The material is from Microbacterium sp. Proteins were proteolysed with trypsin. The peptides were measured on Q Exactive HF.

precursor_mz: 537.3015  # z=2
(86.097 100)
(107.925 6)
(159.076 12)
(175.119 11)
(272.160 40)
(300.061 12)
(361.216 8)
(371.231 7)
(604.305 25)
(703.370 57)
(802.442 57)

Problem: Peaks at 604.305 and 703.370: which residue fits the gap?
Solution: Measured gap 99.065 versus residue mass 99.068: a match to valine (V).

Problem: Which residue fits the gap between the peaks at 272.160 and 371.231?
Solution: A gap of 99.071 fits valine (V), residue mass 99.068.

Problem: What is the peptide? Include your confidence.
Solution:
* TGIVVQDVSR: near certain

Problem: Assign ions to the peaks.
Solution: 175.119: y1, 361.216: y3, 604.305: y5, 703.370: y6, 802.442: y7, 159.076: b2, 272.160: b3, 371.231: b4, 86.097: imm(L/I)

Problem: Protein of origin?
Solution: ABC transporter ATP-binding protein (NMQ05_05395, A0ACD4B849, Microbacterium maritypicum), residues 2 to 11; the same sequence is also encoded elsewhere (other genes: 1).

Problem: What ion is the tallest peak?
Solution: At m/z 86.097: imm(L/I), corresponding to the immonium ion of leucine or isoleucine.

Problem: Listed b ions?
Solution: b2, b3 and b4.

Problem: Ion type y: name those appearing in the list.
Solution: y1, y3, y5, y6 and y7.